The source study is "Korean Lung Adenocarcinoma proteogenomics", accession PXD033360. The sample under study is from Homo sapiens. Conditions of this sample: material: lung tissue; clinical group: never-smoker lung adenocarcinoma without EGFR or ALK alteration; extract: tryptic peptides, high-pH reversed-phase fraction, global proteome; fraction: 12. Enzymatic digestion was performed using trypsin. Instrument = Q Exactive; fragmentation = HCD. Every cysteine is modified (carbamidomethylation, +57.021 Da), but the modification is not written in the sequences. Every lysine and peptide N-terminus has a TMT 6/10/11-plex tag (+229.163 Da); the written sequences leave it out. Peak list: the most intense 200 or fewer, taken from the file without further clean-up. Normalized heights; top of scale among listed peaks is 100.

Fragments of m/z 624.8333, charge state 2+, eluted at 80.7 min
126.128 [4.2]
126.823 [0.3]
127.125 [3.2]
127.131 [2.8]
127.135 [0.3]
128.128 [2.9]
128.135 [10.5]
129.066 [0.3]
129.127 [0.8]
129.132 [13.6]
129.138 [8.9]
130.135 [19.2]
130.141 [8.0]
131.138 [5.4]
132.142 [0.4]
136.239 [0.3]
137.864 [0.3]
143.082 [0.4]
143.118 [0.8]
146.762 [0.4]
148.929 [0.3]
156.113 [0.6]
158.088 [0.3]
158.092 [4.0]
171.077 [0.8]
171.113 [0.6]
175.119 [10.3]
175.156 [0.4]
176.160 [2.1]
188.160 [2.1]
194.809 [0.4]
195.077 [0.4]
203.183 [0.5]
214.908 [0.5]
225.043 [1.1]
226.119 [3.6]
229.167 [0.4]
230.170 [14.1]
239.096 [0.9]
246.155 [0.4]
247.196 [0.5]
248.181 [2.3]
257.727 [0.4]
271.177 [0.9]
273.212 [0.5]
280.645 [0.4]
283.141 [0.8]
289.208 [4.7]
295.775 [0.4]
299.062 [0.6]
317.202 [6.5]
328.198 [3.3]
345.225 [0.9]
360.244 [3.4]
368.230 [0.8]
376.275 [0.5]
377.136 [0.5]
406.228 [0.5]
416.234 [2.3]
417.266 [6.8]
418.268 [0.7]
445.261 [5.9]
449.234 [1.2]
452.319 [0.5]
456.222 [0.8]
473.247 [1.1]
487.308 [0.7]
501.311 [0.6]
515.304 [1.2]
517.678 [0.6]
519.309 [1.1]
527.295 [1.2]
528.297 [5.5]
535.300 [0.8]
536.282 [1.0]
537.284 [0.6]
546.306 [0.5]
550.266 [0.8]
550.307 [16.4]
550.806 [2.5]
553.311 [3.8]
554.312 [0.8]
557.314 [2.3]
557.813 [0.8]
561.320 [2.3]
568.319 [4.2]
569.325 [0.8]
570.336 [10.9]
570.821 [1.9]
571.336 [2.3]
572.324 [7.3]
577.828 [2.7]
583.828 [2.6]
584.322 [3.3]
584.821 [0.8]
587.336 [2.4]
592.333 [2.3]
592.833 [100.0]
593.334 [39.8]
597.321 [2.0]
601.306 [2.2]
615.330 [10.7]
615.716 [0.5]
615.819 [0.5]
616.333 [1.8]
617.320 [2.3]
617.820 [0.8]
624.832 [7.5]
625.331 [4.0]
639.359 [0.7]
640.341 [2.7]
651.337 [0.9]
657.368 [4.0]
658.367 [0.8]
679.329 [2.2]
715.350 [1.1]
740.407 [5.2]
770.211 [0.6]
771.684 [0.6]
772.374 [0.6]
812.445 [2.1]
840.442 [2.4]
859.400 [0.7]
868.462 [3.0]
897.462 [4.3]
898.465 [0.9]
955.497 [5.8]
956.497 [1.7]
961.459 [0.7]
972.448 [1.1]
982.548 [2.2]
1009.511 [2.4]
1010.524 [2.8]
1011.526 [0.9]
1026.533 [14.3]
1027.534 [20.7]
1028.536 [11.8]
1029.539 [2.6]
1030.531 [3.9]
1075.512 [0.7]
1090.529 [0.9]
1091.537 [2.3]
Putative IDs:
1. SQM(+15.99)SPQGLR	very strong
PTMs: oxidation on M3; Chemical formula: C48[13C]4H90N15[15N]O17S; Calculated mass: 1247.6495 Da; Mass error: +2.0 ppm; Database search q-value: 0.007; Protein match: Integrin beta-4 (ITGB4, P16144); Position in protein: 99-107; Taxon: Homo sapiens; Precursor neutral mass: 1247.652 Da
Peak identities: 175.119 y1 | 345.225 y3 | 570.336 y5 | 657.368 y6 | 317.202 b1 | 445.261 b2 | 679.329 b4 | 961.459 b7 | 158.092 y1-NH3 | 271.177 y2-NH3 | 328.198 y3-NH3 | 553.311 y5-NH3 | 639.359 y6-H2O | 640.341 y6-NH3 | 740.407 y7-CH4SO | 868.462 y8-CH4SO | 528.297 b3-CH4SO | 615.330 b4-CH4SO | 840.442 b6-CH4SO | 897.462 b7-CH4SO | 289.208 a1 | 417.266 a2 | 651.337 a4 | 592.833 precursor-CH4SO++ | 624.832 precursor++ | 230.170 tag ion | 126.128 tag reporter | 127.125 tag reporter | 127.131 tag reporter | 127.135 tag reporter | 128.128 tag reporter | 128.135 tag reporter | 129.127 tag reporter | 129.132 tag reporter | 129.138 tag reporter | 130.135 tag reporter | 130.141 tag reporter | 131.138 tag reporter | 132.142 tag reporter iso1 | 418.268 a2 iso1 | 554.312 y5-NH3 iso1 | 571.336 y5 iso1 | 593.334 precursor-CH4SO++ iso1 | 616.333 b4-CH4SO iso1 | 625.331 precursor++ iso1 | 658.367 y6 iso1 | 898.465 b7-CH4SO iso1